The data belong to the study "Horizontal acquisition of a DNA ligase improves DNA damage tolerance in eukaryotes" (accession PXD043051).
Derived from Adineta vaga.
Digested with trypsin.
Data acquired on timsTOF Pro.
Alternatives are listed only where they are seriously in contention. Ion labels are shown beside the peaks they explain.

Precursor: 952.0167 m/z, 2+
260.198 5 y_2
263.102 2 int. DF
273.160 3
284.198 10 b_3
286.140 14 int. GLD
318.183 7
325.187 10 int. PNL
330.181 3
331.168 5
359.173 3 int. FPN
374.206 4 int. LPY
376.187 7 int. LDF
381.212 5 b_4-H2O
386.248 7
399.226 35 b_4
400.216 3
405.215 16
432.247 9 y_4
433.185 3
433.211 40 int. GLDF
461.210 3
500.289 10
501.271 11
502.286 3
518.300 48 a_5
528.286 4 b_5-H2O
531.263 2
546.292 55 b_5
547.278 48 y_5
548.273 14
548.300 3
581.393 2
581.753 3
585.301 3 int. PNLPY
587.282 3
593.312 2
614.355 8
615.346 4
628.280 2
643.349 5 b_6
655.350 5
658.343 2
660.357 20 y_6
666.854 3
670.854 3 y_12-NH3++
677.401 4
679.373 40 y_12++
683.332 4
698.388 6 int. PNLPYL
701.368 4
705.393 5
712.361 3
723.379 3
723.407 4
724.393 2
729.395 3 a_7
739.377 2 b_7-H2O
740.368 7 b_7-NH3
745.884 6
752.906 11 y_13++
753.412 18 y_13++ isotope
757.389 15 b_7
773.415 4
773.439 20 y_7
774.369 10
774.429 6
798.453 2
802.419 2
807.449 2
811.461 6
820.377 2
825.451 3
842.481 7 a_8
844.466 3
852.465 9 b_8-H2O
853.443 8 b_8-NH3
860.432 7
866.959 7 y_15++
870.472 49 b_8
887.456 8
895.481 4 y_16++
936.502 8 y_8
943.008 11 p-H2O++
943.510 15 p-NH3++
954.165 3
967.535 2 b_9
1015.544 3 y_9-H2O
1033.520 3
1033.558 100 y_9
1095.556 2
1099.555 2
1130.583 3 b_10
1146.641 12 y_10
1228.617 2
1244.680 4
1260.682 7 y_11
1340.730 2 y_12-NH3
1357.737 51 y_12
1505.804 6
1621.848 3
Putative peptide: LGLDFPNLPYLIDGDLK
ID confidence: medium
Could also be: LGLDFPNLPYLLDGDLK, very low
Neutral mass: 1902.019 Da